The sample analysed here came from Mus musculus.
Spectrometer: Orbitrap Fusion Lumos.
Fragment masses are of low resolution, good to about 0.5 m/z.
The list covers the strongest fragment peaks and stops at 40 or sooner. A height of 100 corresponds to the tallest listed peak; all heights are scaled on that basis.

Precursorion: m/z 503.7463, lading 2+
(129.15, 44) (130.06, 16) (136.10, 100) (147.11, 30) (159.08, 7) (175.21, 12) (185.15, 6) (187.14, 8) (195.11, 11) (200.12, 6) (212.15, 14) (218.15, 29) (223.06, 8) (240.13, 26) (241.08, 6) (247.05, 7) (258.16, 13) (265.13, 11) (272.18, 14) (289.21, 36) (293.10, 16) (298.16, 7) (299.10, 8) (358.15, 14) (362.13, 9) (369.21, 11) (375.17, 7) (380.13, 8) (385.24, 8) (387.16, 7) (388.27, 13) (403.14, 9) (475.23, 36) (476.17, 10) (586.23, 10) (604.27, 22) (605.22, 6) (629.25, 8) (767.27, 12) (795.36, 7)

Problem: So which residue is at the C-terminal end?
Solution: Lysine, symbol K.

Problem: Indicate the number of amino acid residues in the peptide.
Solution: The peptide has 9 residues.

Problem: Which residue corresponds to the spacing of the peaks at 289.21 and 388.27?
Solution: The two peaks differ by 99.06; this matches valine (V), residue mass 99.07.

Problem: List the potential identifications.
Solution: [Ammonia-loss]-QQYESVAAK [99%]

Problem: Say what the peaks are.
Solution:
  129.15 y1-H2O
  136.10 immonium Y
  147.11 y1
  195.11 y4++
  200.12 y2-H2O
  212.15 a2
  218.15 y2
  223.06 b2-NH3
  240.13 b2
  272.18 y3-NH3
  289.21 y3
  375.17 a3
  385.24 b3-H2O
  388.27 y4
  403.14 b3
  475.23 y5
  476.17 y5 13C
  586.23 y6-H2O
  604.27 y6
  605.22 y6 13C
  767.27 y7

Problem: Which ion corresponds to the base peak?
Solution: m/z 136.10 represents immonium Y, namely the immonium ion of tyrosine.

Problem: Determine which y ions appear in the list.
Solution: y1, y2, y3, y4, y5, y6 and y7.

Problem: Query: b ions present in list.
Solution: b2 and b3.